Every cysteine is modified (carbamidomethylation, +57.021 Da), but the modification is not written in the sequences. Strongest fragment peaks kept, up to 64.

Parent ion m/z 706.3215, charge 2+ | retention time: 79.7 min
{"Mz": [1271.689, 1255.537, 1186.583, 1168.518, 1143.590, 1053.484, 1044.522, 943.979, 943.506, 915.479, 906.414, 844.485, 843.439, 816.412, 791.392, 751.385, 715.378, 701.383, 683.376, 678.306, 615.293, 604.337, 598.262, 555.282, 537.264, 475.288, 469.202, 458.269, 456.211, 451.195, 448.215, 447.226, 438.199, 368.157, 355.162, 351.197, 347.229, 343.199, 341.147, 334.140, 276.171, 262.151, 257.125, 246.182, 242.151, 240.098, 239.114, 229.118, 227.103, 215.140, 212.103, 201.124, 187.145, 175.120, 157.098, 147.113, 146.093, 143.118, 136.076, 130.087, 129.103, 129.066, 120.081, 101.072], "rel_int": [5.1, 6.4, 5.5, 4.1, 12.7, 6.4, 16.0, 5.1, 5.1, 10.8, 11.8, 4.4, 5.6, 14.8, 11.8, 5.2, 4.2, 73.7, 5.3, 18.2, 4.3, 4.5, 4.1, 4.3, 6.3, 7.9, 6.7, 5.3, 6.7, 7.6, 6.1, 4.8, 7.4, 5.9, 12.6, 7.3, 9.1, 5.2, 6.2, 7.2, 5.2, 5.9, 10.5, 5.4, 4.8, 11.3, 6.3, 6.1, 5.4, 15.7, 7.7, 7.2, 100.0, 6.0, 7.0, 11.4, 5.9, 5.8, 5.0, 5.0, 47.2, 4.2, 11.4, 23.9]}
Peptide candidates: {"GVSDFDITEGESR": "very strong"}
Modifications: none | Calculated mass: 1410.6263 Da | Precursor mass error: +1.5 ppm | Intensity explained: 22% | Backbone bonds with an ion: 9 of 12 | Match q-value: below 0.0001 | Protein match: DDHD domain-containing protein (DPMN_034193, A0A9D4M858) | Location: 422-434 | Residues the ladder does not order: G1-V2, T8-E9, G10-E11
Peak assignments: {"a2": 129.103, "y6": 678.306, "y7": 791.392, "y8": 906.414, "immonium F": 120.081, "b2": 157.098, "y11": 1255.537, "y9": 1053.484, "b4-H2O": 341.147, "y4": 448.215, "y1": 175.120, "y2": 262.151, "y10": 1168.518}

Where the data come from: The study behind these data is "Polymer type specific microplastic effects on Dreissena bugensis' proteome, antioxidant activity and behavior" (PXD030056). The specimen is from Dreissena rostriformis bugensis. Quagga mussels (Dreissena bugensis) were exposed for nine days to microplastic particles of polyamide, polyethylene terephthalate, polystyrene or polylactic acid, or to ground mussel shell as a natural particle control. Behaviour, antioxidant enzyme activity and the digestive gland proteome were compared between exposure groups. Experimental condition: material: digestive gland. The peptides result from digestion with trypsin. Measured on Q Exactive HF-X.